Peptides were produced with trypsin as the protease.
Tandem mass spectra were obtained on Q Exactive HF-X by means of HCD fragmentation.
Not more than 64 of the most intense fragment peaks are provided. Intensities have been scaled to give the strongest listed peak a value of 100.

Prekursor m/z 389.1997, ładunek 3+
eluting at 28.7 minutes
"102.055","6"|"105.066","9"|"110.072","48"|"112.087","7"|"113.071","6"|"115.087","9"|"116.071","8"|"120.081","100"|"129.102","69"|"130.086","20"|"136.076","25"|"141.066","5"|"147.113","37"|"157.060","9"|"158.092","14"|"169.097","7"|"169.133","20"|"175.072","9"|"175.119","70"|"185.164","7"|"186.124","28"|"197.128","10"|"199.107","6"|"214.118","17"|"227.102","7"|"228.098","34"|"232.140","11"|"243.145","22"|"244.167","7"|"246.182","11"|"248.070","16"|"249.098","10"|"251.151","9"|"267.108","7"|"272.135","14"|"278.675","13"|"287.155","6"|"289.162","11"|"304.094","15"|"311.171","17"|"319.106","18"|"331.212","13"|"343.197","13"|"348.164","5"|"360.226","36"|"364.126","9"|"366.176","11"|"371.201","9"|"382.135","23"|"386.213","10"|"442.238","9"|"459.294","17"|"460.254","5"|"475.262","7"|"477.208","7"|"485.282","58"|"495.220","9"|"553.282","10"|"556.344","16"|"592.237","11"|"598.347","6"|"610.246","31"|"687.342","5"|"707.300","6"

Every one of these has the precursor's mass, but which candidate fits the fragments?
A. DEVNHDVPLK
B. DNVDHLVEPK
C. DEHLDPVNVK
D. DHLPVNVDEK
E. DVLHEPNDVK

Answer: C, DEHLDPVNVK. In terms of matched b and y ions, the counts are 1 for A, 2 for B, 10 for C, 2 for D and 2 for E.

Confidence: high
Peak annotations: 102.055 -> imm. E, 110.072 -> imm. H, 129.102 -> y1-H2O, 130.086 -> y1-NH3, 147.113 -> y1, 246.182 -> y2, 278.675 -> y5^2, 311.171 -> int(PVN), 343.197 -> y3-NH3, 360.226 -> y3, 364.126 -> b3-H2O, 366.176 -> int(HLD), 382.135 -> b3, 459.294 -> y4, 477.208 -> b4-H2O, 495.220 -> b4, 556.344 -> y5, 592.237 -> b5-H2O, 610.246 -> b5, 707.300 -> b6